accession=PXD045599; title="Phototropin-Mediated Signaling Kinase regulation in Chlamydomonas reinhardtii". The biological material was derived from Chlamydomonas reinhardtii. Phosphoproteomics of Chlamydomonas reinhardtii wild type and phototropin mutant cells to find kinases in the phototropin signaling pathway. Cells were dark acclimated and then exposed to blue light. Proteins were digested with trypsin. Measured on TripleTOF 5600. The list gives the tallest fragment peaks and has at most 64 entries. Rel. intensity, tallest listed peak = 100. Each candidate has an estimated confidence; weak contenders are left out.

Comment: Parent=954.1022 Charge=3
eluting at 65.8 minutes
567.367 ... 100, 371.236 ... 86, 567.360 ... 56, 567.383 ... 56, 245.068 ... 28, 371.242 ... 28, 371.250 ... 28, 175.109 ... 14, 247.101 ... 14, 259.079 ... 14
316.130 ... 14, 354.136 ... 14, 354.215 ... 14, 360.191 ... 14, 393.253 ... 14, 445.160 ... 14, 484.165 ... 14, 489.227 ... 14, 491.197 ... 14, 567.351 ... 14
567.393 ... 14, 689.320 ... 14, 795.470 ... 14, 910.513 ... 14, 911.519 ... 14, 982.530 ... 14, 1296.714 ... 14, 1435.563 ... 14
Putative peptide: M(+15.99)VIEEAEDEDEEEGEEADEVPVPVR, 0.90
Error: +25.2 ppm; Share of listed intensity explained: 31%; Bond coverage: 7 of 24; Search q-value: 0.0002; Protein: RNA-polymerase II-associated protein 3-like C-terminal domain-containing protein (CHLRE_12g556100v5, A0A2K3D5T6); Location: 359-383; Protein's organism: Chlamydomonas reinhardtii; Neutral mass: 2859.285 Da
Peaks accounted for: 354.215 = y3-NH3+, 360.191 = b3+, 371.242 = y3+, 393.253 = int. VPVP, 445.160 = int. EAED, 567.360 = y5+, 689.320 = b6+, 795.470 = y7+, 910.513 = y8+, 911.519 = y8+ 13C, 1435.563 = b12+